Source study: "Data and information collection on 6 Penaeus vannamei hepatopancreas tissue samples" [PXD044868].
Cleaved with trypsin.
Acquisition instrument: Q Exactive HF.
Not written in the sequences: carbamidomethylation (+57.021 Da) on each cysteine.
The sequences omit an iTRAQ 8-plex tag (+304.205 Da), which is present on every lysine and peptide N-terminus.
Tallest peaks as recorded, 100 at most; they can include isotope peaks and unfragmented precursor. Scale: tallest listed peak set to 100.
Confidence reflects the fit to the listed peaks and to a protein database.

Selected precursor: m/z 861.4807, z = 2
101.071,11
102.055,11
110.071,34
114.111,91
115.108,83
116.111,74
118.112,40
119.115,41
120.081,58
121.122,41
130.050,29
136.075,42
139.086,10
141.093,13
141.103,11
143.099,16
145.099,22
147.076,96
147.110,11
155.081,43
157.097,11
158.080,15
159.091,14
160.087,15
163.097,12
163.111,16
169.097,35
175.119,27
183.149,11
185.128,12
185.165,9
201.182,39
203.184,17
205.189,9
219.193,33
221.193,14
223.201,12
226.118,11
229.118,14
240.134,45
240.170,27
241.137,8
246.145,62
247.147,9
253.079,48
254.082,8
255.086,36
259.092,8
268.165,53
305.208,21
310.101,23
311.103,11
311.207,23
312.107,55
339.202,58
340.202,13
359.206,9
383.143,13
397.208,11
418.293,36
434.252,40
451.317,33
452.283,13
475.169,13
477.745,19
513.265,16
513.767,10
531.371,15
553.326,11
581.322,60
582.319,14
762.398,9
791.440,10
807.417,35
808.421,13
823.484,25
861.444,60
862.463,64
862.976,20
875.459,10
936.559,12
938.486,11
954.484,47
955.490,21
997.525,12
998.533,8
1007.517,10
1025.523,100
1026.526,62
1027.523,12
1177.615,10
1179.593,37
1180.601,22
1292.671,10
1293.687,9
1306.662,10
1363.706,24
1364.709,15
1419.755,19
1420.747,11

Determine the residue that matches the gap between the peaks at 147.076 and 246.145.
They sit 99.069 apart, and that matches valine (V) (residue mass 99.068).

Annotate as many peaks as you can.
147.076: y1; 246.145: y2; 434.252: b1; 581.322: b2; 807.417: b4; 954.484: b5; 1025.523: b6; 1179.593: b8; 1292.671: b9; 1363.706: b10; 130.050: y1-17; 229.118: y2-17; 1007.517: b6-18; 553.326: a2; 997.525: a6; 226.118: int. APG; 268.165: int. PGL; 339.202: int. APGL; 452.283: int. PGLAI; 101.071: immonium Q; 102.055: immonium E; 114.111: reporter; 115.108: reporter; 116.111: reporter; 118.112: reporter; 119.115: reporter; 121.122: reporter; 247.147: y2 13C; 808.421: b4 13C; 955.490: b5 13C; 998.533: a6 13C; 1026.526: b6 13C; 1027.523: b6 13C2; 1180.601: b8 13C; 1364.709: b10 13C

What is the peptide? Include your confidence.
1. EFPEFAPGLAIVQ - confident

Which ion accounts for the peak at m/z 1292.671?
The peak at m/z 1292.671 comes from b9, that is, the first 9 residues (EFPEFAPGL), charge 1+.